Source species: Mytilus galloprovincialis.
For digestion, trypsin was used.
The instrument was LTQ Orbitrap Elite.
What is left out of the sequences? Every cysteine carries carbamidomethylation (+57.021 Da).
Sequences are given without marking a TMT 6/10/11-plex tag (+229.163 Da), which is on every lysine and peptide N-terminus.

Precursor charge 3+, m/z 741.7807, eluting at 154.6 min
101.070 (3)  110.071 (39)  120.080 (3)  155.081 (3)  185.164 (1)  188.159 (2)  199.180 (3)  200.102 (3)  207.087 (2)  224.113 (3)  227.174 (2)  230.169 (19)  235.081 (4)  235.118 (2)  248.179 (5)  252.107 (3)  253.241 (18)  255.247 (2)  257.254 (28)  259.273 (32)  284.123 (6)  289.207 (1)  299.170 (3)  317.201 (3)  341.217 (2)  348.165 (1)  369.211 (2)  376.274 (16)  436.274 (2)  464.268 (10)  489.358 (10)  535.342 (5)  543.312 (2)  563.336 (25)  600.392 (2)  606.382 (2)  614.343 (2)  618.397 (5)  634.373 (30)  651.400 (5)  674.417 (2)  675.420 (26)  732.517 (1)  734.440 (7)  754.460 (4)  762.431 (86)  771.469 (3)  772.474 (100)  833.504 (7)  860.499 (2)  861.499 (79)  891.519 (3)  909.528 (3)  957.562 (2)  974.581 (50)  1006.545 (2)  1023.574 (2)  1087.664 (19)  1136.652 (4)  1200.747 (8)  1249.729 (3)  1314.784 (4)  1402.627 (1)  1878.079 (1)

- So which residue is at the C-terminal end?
  The residue is lysine (K).

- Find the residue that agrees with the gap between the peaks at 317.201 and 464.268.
  The distance between the peaks is 147.067, which fits the residue mass of phenylalanine (F), 147.068.

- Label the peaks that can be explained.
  {"376.274": "y1", "489.358": "y2", "618.397": "y3", "675.420": "y4", "772.474": "y5", "909.528": "y6", "1023.574": "y7", "1136.652": "y8", "1249.729": "y9", "317.201": "b1", "464.268": "b2", "563.336": "b3", "634.373": "b4", "762.431": "b5", "861.499": "b6", "974.581": "b7", "1087.664": "b8", "1200.747": "b9", "1314.784": "b10", "600.392": "y3-H2O", "754.460": "y5-H2O", "891.519": "y6-H2O", "1006.545": "y7-NH3", "957.562": "b7-NH3", "289.207": "a1", "436.274": "a2", "535.342": "a3", "606.382": "a4", "734.440": "a5", "833.504": "a6", "155.081": "internal-PG", "199.180": "internal-II-CO", "200.102": "internal-AQ", "224.113": "internal-NH-CO", "227.174": "internal-II", "235.118": "internal-HP", "252.107": "internal-NH", "284.123": "internal-PGE", "299.170": "internal-VAQ", "341.217": "internal-QVI", "101.070": "Q immonium", "110.071": "H immonium", "120.080": "F immonium", "230.169": "intact tag"}

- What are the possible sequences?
  SFVAQVIILNHPGEIK
Match probability: 0.99